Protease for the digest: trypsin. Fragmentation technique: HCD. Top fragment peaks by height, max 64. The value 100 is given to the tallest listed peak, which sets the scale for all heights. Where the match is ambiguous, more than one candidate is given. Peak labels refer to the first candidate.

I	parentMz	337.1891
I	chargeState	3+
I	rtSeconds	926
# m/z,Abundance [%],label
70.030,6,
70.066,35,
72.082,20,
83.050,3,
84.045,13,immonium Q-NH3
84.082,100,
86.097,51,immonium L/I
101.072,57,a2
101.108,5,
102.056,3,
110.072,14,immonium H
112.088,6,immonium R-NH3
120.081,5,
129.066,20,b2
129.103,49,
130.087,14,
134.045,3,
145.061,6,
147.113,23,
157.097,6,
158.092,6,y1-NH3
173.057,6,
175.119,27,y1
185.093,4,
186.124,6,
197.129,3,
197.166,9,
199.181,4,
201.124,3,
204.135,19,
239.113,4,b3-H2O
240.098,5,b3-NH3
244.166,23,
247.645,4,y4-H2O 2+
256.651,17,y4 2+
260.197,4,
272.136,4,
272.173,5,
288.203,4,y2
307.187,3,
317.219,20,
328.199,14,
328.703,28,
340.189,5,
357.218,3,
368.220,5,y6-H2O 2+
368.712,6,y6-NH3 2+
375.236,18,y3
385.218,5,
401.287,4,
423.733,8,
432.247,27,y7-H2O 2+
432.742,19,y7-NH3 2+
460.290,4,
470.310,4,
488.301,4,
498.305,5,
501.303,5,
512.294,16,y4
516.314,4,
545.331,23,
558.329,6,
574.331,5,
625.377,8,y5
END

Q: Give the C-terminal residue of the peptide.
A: Arginine (R).

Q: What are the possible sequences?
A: GAQQIHSIR 0.99

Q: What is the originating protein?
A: Transcriptional repressor p66-alpha (GATAD2A, Q86YP4), residues 250 to 258.